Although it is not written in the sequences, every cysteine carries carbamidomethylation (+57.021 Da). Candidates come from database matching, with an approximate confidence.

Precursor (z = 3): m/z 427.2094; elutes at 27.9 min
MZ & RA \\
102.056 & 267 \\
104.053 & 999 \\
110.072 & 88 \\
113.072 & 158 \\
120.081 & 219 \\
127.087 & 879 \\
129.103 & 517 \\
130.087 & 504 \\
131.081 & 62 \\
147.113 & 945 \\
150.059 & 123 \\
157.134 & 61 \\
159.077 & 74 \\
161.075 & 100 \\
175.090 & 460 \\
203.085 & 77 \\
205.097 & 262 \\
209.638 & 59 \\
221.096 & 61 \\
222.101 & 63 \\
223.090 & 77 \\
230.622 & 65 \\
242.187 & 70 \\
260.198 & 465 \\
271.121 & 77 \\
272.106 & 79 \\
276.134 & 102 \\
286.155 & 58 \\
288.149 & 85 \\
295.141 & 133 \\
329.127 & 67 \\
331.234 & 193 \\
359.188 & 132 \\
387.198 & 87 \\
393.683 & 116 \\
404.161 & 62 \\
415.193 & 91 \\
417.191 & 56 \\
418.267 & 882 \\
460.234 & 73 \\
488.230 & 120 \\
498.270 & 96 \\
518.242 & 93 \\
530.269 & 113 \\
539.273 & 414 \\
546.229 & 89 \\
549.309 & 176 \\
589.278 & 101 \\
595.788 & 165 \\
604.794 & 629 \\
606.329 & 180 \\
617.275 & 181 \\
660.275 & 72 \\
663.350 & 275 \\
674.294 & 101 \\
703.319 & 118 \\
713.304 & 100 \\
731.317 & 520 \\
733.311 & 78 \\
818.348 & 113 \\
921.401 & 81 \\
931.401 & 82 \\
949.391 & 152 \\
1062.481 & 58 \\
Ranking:
1. AMREEGGMSAIK, high
Modifications: none
Cleavages seen: 11 of 11
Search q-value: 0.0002
Residues the ladder does not order: none
Annotated peaks:
102.056: immonium E
104.053: immonium M
129.103: y1-H2O
130.087: y1-NH3
131.081: internal SA-CO
147.113: y1
159.077: internal SA
175.090: a2
203.085: b2
209.638: y4^2+
242.187: y2-H2O
260.198: y2
288.149: internal MR
331.234: y3
359.188: b3
415.193: internal REE
417.191: internal MRE
418.267: y4
460.234: a4
488.230: b4
530.269: y10-H2O^2+
539.273: y10^2+
549.309: y5
589.278: a5
595.788: y11-H2O^2+
604.794: y11^2+
606.329: y6
617.275: b5
663.350: y7
674.294: b6
703.319: a7
713.304: b7-H2O
731.317: b7
921.401: a9
949.391: b9

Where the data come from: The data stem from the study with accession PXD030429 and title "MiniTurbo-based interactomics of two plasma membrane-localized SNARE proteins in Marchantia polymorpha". Taxon: Marchantia polymorpha. Peptides were generated by digestion with trypsin. Fragmentation was carried out by HCD, with Q Exactive as the instrument.